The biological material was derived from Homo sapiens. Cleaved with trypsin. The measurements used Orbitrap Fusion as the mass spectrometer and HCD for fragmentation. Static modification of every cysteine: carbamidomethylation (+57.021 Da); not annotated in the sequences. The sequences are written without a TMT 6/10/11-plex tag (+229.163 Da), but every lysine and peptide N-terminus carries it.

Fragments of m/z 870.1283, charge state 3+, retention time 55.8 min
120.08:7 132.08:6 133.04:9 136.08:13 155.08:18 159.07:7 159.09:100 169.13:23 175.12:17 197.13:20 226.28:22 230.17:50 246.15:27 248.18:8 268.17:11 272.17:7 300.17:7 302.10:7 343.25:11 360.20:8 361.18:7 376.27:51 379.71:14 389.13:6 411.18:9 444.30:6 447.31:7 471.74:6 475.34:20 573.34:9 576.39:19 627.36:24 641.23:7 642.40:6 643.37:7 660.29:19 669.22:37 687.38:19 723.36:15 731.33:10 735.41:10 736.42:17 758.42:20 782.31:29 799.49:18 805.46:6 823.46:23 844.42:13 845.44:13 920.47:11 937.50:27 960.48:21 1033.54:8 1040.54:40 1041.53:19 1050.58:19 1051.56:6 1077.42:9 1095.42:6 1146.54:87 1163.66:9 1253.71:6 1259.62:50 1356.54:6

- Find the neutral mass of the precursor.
  Neutral mass: 2607.363 Da; formula: (m/z − 1.00728) × 3.

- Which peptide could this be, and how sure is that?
  ITENASDADLWLLNSCTVK
ID confidence: 99%

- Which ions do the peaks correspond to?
  m/z 376.27: y1
m/z 475.34: y2
m/z 576.39: y3
m/z 736.42: y4
m/z 823.46: y5
m/z 937.50: y6
m/z 1050.58: y7
m/z 1163.66: y8
m/z 343.25: b1
m/z 444.30: b2
m/z 573.34: b3
m/z 687.38: b4
m/z 758.42: b5
m/z 845.44: b6
m/z 960.48: b7
m/z 1146.54: b9
m/z 1259.62: b10
m/z 360.20: y4-NH3++
m/z 920.47: y6-NH3
m/z 1033.54: y7-NH3
m/z 159.07: internal AS
m/z 272.17: internal LW-CO
m/z 300.17: internal LW
m/z 302.10: internal DAD
m/z 389.13: internal SDAD
m/z 133.04: C(cam) immonium
m/z 159.09: W immonium
m/z 230.17: cleaved tag

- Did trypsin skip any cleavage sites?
  No site was missed.

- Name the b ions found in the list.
  b1, b2, b3, b4, b5, b6, b7, b9 and b10.